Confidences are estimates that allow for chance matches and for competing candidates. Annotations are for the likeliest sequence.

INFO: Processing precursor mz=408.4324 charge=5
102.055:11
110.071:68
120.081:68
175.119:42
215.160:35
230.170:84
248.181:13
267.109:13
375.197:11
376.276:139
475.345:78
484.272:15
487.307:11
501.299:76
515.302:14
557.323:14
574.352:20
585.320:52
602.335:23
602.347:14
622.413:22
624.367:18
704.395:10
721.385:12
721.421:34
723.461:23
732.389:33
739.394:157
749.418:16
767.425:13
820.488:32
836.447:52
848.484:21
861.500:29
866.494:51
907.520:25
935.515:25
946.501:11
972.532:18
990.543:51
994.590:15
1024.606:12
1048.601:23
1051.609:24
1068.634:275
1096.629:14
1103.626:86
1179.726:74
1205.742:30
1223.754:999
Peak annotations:
102.055,Imm-E
110.071,Imm-H
175.119,y1
230.170,tag ion
267.109,b2
375.197,y3
602.335,internal EK[TMT6plex]D
624.367,b3
721.385,b4-H2O
739.394,b4
836.447,b5
861.500,y5
907.520,a6
935.515,b6
972.532,y6-H2O
990.543,y6
1048.601,b7
1103.626,y7
Peptide: HEK[TMT6plex]DPVLEK[TMT6plex]EAER, 0.99
Calculated mass: 2037.1260 Da; Source protein: Envoplakin (EVPL, Q92817); Position in protein: 1320-1332; Taxon: Homo sapiens; Precursor neutral mass: 2037.126 Da

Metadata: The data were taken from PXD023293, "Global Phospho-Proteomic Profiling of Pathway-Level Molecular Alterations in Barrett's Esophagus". Material from Homo sapiens was analysed. Conditions of this sample: material: esophageal biopsy; multiplexed: Barrett's esophagus, paired adjacent normal and non-Barrett's control biopsies. Digest: trypsin. Acquired on Q Exactive HF-X. Peaks come from MaxQuant's processed lists, in which most multiply charged fragments are given as 1+.